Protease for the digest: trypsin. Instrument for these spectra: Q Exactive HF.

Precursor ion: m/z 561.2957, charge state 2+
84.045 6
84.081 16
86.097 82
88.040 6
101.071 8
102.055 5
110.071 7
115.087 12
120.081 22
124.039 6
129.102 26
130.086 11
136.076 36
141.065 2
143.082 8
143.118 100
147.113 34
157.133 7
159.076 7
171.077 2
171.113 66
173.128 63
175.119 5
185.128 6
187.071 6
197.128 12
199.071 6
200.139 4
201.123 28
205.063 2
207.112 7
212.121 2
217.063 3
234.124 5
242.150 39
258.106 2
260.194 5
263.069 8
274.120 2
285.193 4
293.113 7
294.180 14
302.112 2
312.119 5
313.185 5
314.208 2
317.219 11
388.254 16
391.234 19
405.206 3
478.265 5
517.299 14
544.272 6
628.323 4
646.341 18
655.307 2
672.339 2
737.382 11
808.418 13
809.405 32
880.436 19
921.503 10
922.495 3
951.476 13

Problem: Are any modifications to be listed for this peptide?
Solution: No, none to report.

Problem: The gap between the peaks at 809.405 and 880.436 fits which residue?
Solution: The peaks are 71.031 apart, matching alanine (A) with residue mass 71.037.

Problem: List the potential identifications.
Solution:
1. GLAAYEEAGIK - 0.99

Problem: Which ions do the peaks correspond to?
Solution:
84.05 → Imm-E-H2O
84.08 → Imm-K-NH3
86.10 → Imm-L/I
102.06 → Imm-E
115.09 → int AA-CO
129.10 → y1-H2O
130.09 → y1-NH3
136.08 → Imm-Y
143.08 → int AA
143.12 → a2
147.11 → y1
157.13 → int LA-CO
171.11 → b2
185.13 → int LA
242.15 → b3
258.11 → int EAG
260.19 → y2
285.19 → a4
293.11 → int YE
313.19 → b4
317.22 → y3
388.25 → y4
405.21 → y7 2+
517.30 → y5
628.32 → y6-H2O
646.34 → y6
809.41 → y7
880.44 → y8
951.48 → y9

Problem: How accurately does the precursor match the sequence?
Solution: Calculated m/z: 561.2955; error: +0.4 ppm.

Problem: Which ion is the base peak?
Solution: The peak at m/z 143.118 is a2: the first 2 residues (GL), charge 1+, minus CO.

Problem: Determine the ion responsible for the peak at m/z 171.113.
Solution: The signal at m/z 171.113 corresponds to b2, namely the first 2 residues (GL), charge 1+.

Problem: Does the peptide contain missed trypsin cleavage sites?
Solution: Zero.